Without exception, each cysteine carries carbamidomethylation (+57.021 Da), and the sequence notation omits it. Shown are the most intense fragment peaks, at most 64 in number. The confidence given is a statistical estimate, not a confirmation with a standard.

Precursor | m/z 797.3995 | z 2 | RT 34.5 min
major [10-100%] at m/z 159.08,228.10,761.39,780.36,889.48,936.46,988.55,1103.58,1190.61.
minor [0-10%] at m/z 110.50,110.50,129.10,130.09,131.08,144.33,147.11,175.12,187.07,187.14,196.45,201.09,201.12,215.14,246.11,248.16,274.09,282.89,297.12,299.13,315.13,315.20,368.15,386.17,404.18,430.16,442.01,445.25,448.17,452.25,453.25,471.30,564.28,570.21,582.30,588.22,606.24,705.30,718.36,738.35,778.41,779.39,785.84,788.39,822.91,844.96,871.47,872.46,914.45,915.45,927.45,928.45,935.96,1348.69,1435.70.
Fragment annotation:
m/z 147.11: y_1
m/z 315.20: y_3
m/z 471.30: y_4
m/z 889.48: y_8
m/z 445.25: y_8++
m/z 988.55: y_9
m/z 1103.58: y_10
m/z 1190.61: y_11
m/z 1348.69: y_13
m/z 1435.70: y_14
m/z 718.36: y_14++
m/z 159.08: b_2
m/z 246.11: b_3
m/z 404.18: b_5
m/z 606.24: b_7
m/z 705.30: b_8
m/z 129.10: y_1-H2O
m/z 130.09: y_1-NH3
m/z 201.12: y_2-NH3
m/z 871.47: y_8-H2O
m/z 872.46: y_8-NH3
m/z 228.10: b_3-H2O
m/z 315.13: b_4-H2O
m/z 386.17: b_5-H2O
m/z 588.22: b_7-H2O
m/z 131.08: a_2
m/z 788.39: precursor-H2O++
Best candidate: SASSASDVPSSFRPAK
Assignment confidence: 0.99
Explained intensity: 57% | Bonds covered: 9 of 15 | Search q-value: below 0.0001 | Source protein: SLIT-ROBO Rho GTPase-activating protein 2 (SRGAP2C, A0A671UXZ9) | Position in protein: 1029-1044 | Organism: Sparus aurata | Residues whose order the peaks leave open: S1-A2, S4-A5, P9-F12, P14-A15

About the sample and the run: Sample organism: Sparus aurata. Conditions of this sample: material: skin mucus; treatment: repeated net-handling. Peptides were generated by digestion with trypsin. The instrument in this experiment was Q Exactive.